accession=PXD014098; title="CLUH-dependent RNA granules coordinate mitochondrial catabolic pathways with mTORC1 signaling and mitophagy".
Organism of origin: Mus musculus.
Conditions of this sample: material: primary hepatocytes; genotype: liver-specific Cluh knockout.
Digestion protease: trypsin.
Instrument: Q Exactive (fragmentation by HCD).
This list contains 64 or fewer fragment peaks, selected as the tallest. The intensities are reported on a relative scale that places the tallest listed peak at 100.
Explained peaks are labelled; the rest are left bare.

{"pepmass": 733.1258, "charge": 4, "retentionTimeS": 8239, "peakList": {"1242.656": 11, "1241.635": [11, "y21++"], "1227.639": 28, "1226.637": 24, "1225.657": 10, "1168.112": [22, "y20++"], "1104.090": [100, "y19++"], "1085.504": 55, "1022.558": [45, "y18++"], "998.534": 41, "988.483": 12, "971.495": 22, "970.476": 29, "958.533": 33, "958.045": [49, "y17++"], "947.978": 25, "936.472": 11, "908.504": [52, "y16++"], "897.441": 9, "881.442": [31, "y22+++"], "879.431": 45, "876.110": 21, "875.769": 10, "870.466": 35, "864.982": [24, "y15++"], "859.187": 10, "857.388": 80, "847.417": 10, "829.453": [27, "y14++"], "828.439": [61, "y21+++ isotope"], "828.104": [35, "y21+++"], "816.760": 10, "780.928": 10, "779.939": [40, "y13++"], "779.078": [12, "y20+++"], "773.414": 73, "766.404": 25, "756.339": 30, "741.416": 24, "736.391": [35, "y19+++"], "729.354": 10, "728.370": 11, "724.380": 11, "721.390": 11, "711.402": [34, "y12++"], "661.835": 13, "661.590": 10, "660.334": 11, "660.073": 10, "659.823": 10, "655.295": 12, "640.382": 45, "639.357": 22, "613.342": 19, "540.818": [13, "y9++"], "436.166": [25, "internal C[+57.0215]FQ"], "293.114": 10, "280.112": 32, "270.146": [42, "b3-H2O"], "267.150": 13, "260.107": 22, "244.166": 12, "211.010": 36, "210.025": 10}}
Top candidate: TSVC[+57.0215]FQYEVSAVHNLNPSQPNLIRR
Match probability: 0.99
PTMs: carbamidomethylation on C4; Calculated mass: 2928.4665 Da; Matched intensity: 39%; Backbone bonds with an ion: 12 of 24; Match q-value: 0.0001; Order not fixed by the main ion series: T1-V3, N14-N16, P17-R25